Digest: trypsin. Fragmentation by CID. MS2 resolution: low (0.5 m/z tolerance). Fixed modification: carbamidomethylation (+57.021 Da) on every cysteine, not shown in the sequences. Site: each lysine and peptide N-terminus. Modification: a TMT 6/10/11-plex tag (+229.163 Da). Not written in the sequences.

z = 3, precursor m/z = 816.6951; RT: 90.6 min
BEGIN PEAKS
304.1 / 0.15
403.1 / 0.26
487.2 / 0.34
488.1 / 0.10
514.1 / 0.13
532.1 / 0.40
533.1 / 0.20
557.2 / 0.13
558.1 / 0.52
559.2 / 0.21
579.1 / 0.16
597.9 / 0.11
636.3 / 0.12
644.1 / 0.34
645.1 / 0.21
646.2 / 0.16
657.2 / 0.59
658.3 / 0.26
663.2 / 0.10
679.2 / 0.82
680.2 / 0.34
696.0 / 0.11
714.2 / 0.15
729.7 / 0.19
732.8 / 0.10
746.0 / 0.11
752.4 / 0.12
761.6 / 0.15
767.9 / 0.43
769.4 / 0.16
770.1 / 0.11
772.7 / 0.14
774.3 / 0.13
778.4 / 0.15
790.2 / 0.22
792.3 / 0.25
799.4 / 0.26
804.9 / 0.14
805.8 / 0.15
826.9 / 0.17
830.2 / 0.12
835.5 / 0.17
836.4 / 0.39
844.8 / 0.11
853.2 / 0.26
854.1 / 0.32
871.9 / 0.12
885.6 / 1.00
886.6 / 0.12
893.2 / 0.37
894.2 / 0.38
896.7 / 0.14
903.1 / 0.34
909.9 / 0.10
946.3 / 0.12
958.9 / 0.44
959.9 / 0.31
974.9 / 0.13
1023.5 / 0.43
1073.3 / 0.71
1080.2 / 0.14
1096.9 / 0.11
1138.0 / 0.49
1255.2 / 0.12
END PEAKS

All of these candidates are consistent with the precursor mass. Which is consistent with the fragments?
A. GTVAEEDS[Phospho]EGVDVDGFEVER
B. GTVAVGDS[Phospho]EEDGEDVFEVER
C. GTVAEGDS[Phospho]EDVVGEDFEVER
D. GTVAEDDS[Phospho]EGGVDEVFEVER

Which one? B, GTVAVGDS[Phospho]EEDGEDVFEVER. Per candidate, the matched b and y ions number 8 for A, 13 for B, 8 for C and 8 for D.

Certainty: 0.99
Assignments:
| m/z | ion |
|---|---|
| 304.1 | y2 |
| 403.1 | y3 |
| 487.2 | b3 |
| 488.1 | b3 M+1 |
| 514.1 | y4-H2O or b9-H3PO4^2 |
| 532.1 | y4 |
| 558.1 | b4 |
| 559.2 | b4 M+1 |
| 579.1 | b10-H3PO4^2 |
| 597.9 | y10^2 |
| 636.3 | b11-H3PO4^2 |
| 657.2 | b5 |
| 658.3 | b5 M+1 |
| 679.2 | y5 |
| 680.2 | y5 M+1 |
| 714.2 | b12^2 or b6 |
| 729.7 | b13-H3PO4^2 |
| 769.4 | b13-H2O^2 |
| 778.4 | y6 or b13^2 |
| 826.9 | b14-H2O^2 |
| 885.6 | b15^2 |
| 893.2 | y7 |
| 896.7 | y15^2 or y16-H3PO4^2 |
| 909.9 | b16-H3PO4^2 |
| 946.3 | y16^2 |
| 958.9 | b16^2 |
| 1023.5 | b17^2 |
| 1073.3 | b18^2 |